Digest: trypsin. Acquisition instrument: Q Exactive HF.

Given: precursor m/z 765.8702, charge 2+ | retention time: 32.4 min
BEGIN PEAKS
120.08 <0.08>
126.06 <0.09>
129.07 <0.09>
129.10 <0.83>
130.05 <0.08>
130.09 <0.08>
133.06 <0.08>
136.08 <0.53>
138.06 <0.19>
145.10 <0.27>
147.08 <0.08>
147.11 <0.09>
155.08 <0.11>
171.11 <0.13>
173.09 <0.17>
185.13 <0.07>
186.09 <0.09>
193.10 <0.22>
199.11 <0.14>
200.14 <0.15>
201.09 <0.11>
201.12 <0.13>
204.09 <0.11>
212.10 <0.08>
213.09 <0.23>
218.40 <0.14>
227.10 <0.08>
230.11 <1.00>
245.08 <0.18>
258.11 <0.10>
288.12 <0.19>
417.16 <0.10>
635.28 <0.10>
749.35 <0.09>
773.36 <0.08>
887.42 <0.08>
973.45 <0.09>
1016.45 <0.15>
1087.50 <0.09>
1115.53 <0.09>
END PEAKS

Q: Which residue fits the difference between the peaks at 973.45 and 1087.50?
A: The spacing of 114.05 matches asparagine (N), whose residue mass is 114.04.

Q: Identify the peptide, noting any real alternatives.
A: KVSAEEEEANLTPN 99%

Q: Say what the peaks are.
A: y2 = 230.11, y2-NH3 = 213.09, int SAE = 288.12, y9 = 1016.45, int SAEE = 417.16, b9 = 973.45, b10 = 1087.50, b7 = 773.36, y1 = 133.06, y8 = 887.42, y2-H2O = 212.10

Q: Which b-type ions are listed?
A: b7, b9 and b10.

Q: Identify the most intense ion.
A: Ion y2 is the peak at m/z 230.11: the last 2 residues (PN), charge 1+.

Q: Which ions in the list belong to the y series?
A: y1, y2, y8 and y9.